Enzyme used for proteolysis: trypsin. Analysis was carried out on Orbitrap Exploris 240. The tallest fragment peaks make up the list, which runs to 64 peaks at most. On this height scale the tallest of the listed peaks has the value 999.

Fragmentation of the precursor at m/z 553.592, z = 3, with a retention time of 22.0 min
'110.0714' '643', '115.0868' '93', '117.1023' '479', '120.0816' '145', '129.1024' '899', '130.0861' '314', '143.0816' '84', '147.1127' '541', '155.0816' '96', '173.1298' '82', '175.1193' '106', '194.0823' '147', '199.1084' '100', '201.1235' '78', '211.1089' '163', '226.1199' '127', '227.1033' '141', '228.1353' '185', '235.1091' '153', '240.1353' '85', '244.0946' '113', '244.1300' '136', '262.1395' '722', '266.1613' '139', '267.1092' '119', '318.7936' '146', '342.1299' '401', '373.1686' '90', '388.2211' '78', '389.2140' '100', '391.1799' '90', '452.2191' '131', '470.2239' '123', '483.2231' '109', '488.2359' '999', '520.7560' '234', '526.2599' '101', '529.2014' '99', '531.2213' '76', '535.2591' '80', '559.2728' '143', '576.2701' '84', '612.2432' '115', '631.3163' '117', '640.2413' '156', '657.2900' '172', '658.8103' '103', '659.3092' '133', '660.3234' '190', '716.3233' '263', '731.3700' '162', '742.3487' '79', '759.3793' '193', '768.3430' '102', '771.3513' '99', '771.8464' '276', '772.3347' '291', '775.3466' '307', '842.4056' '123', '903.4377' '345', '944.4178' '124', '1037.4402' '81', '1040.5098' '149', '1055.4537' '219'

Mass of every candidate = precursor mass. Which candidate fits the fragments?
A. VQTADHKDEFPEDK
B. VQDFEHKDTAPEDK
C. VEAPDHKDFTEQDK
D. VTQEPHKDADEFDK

B, which is VQDFEHKDTAPEDK.

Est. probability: 99%
Fragment assignments: 110.0714 H immonium; 120.0816 F immonium; 129.1024 y1-H2O+; 130.0861 y1-NH3+; 147.1127 y1+; 199.1084 internal PE-CO; 211.1089 b2-NH3+; 227.1033 internal PE; 228.1353 b2+; 244.0946 internal QD; 244.1300 y2-H2O+; 262.1395 y2+; 266.1613 internal HK; 267.1092 internal EH; 342.1299 internal PED; 373.1686 y3-H2O+; 391.1799 y3+; 452.2191 y8++; 470.2239 y4-H2O+; 488.2359 y4+; 520.7560 y9++; 529.2014 internal DFEH; 559.2728 y5+; 576.2701 y10-H2O++; 658.8103 y11++; 659.3092 y11++ 13C; 660.3234 y6+; 716.3233 y12++; 771.3513 y13-H2O++; 771.8464 y13-NH3++; 775.3466 y7+; 903.4377 y8+; 1040.5098 y9+